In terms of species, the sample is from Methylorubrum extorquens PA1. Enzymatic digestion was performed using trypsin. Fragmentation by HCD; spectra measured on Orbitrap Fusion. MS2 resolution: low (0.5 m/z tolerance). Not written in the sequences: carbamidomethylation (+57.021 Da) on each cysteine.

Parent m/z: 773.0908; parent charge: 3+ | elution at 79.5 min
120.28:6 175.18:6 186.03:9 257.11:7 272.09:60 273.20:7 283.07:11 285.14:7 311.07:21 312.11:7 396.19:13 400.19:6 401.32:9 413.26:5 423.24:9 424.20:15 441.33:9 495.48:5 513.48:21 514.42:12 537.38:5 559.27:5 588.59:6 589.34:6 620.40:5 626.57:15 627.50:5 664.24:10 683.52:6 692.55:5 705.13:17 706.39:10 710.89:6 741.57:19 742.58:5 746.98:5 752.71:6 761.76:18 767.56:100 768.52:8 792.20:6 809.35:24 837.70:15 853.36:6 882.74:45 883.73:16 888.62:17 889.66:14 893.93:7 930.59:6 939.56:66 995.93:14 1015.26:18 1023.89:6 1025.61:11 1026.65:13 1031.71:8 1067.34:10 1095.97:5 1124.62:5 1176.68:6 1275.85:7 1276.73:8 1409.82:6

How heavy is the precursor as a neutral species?
2316.251 Da, the result of (m/z minus 1.00728) times 3.

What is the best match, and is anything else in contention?
QGAALLFAHGLNVHFNLIEPR (99%)

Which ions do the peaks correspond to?
imm(F) at 120.28, y1 at 175.18, b3 at 257.11, y2 at 272.09, y3 at 401.32, b5-H2O at 423.24, b5 at 441.33, y8²⁺ at 513.48, y4 at 514.42, b6-NH3 at 537.38, y16³⁺ at 626.57, y17³⁺ at 664.24, b7-H2O at 683.52, y12²⁺ at 705.13, b14-H2O²⁺ at 706.39, y6 at 741.57, y6 iso1 at 742.58, precursor-H2O³⁺ at 767.56, y14²⁺ at 809.35, y15²⁺ at 882.74, y7 at 888.62, y17²⁺ at 995.93, b19²⁺ at 1023.89, y8 at 1025.61, y9 at 1124.62, b12-NH3 at 1176.68, b13-NH3 at 1275.85

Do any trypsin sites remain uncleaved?
None present.

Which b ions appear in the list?
b3, b5 and b19.

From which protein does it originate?
Ketol-acid reductoisomerase (NADP(+)) (ilvC, A9VZF3), residues 100 to 120.